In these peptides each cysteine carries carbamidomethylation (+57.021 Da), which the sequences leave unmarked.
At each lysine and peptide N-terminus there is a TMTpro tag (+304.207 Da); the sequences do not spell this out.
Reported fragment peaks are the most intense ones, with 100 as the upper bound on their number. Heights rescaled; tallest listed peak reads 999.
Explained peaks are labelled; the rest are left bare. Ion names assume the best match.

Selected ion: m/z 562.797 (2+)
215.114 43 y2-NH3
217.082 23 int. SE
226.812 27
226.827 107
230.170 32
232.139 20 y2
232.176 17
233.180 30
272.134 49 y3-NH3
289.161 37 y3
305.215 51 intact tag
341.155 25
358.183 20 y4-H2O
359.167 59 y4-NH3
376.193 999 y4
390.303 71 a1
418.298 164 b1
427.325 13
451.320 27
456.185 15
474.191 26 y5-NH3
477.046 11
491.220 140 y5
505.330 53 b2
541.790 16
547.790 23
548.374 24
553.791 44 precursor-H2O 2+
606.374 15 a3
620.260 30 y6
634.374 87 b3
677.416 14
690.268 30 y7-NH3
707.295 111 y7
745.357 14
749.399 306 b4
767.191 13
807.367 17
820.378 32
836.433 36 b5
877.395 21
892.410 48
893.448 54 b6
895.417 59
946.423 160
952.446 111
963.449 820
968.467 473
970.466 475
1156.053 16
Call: ISEDSGGR
Posterior probability: 0.99
Molecular formula: C39[13C]7H78N12[15N]2O18
Calculated mass: 1123.5794 Da
Matched intensity: 48%
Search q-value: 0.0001

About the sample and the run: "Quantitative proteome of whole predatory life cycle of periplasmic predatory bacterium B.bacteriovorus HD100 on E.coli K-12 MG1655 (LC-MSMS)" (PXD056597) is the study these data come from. The sample originates from Bdellovibrio bacteriovorus HD100. The proteins were cleaved with trypsin. Instrument for these spectra: Orbitrap Fusion Lumos.